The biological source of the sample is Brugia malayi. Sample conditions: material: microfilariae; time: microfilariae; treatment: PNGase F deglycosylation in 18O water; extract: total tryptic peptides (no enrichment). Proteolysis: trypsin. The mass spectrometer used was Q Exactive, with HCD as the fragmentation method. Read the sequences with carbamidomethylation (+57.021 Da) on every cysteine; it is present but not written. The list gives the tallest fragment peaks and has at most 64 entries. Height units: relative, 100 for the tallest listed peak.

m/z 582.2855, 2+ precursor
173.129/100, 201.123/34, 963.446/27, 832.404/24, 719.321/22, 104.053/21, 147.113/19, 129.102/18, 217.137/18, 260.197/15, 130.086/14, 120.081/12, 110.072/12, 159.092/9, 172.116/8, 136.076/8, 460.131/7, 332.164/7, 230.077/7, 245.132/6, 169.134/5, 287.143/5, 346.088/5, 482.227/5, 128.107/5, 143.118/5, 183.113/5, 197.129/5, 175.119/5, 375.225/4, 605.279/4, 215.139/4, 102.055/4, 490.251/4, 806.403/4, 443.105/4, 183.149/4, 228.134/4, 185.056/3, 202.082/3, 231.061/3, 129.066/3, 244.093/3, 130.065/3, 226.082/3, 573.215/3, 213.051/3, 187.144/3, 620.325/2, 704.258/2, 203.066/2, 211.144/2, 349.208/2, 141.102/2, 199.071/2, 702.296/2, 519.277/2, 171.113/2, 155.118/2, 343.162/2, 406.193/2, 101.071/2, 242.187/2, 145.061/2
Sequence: SLMLNDDDLK 0.99
Molecular formula: C48H82N12O19S | Calculated mass: 1162.5540 Da | Mass error: +2.1 ppm | Matched intensity: 73% | Protein match: Phosphotransferase (bma-hxk-1.1, A0A0I9NBR7) | Measured neutral mass: 1162.556 Da | Order not shown by the fragments: S1-L2
Fragment ions: 104.053 = immonium M | 129.102 = y1-H2O | 130.086 = y1-NH3 | 147.113 = y1 | 173.129 = a2 | 183.113 = b2-H2O | 201.123 = b2 | 202.082 = int. ND-CO | 203.066 = int. DD-CO | 217.137 = int. LM-CO | 228.134 = int. LN | 230.077 = int. ND | 231.061 = int. DD | 242.187 = y2-H2O | 245.132 = int. LM | 260.197 = y2 | 332.164 = b3 | 343.162 = int. LND | 346.088 = int. DDD | 375.225 = y3 | 460.131 = int. NDDD | 482.227 = y8 2+ | 490.251 = y4 | 605.279 = y5 | 702.296 = y6-NH3 | 719.321 = y6 | 832.404 = y7 | 963.446 = y8